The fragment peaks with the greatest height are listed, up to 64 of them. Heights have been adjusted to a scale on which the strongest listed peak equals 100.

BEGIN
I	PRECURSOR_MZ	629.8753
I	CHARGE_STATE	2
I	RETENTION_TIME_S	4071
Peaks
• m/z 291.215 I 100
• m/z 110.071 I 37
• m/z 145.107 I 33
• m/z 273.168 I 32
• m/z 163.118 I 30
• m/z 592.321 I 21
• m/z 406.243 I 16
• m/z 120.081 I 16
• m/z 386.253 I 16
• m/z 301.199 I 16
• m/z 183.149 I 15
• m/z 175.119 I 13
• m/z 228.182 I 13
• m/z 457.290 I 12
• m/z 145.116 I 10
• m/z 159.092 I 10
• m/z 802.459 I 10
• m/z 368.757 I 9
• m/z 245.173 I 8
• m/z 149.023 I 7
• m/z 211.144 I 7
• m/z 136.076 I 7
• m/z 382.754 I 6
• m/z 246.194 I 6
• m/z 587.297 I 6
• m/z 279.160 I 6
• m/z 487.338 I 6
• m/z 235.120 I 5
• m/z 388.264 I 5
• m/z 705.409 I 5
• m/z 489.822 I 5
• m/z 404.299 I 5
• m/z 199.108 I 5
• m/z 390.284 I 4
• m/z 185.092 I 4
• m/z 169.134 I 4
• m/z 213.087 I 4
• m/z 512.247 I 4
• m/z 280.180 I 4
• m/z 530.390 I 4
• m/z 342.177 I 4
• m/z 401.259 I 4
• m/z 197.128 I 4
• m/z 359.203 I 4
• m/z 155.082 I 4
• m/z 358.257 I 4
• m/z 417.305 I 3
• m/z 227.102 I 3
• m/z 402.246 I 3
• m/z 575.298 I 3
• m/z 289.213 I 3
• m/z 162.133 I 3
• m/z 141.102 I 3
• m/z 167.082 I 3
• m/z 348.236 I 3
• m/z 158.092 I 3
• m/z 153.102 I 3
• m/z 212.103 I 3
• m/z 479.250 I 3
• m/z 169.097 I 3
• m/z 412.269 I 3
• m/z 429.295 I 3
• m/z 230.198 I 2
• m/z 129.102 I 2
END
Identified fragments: 291.215 = y1+ +K(+144.10) | 406.243 = y2+ +D | 592.321 = y3+ +W | 705.409 = y4+ +I | 802.459 = y5+ +P | 273.168 = b1+ +(+144.10)-Q | 386.253 = b2+ +L | 457.290 = b3+ +A | 575.298 = y3-NH3+ | 245.173 = a1+ | 358.257 = a2+ | 429.295 = a3+ | 159.092 = imm W
Possible sequences:
1. (+144.10)-QLAPIWDK(+144.10)	very high, 99%
Molecular formula: C54[13C]6H95N13[15N]2O14 | Precursor mass error: +2.8 ppm | Share of listed intensity explained: 40% | Cleavages seen: 7 of 7 | Protein: Protein disulfide-isomerase (P4HB, P07237) | Residues: 402-409 | Measured neutral mass: 1257.736 Da

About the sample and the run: organism=Homo sapiens. Peptides were produced with trypsin as the protease. The peptides were measured on LTQ Orbitrap Velos.